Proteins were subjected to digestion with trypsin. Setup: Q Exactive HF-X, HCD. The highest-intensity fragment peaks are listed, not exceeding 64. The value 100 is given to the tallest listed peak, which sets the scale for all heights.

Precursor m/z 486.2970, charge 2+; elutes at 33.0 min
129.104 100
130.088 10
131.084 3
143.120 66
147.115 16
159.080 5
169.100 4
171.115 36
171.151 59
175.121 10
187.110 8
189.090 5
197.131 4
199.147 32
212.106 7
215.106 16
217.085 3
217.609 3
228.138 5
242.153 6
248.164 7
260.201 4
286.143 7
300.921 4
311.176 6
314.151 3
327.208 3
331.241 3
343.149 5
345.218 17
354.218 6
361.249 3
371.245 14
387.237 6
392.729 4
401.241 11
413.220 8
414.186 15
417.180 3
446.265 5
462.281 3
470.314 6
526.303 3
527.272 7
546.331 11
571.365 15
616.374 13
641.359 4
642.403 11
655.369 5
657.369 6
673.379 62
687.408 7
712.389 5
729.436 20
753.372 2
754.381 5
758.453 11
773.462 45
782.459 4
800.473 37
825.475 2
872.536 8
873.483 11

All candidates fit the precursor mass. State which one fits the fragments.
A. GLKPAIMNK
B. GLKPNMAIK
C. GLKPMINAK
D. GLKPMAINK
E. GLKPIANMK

B, that is, GLKPNMAIK.

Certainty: 85%
Fragment matches: {"129.104": "y1-H2O+", "130.088": "y1-NH3+", "143.120": "a2+", "147.115": "y1+", "171.115": "b2+", "260.201": "y2+", "331.241": "y3+", "343.149": "internal PNM", "392.729": "y7-NH3++", "401.241": "y7++", "414.186": "internal PNMA", "462.281": "y4+", "527.272": "internal PNMAI", "641.359": "b6+", "673.379": "y6+", "712.389": "b7+", "825.475": "b8+"}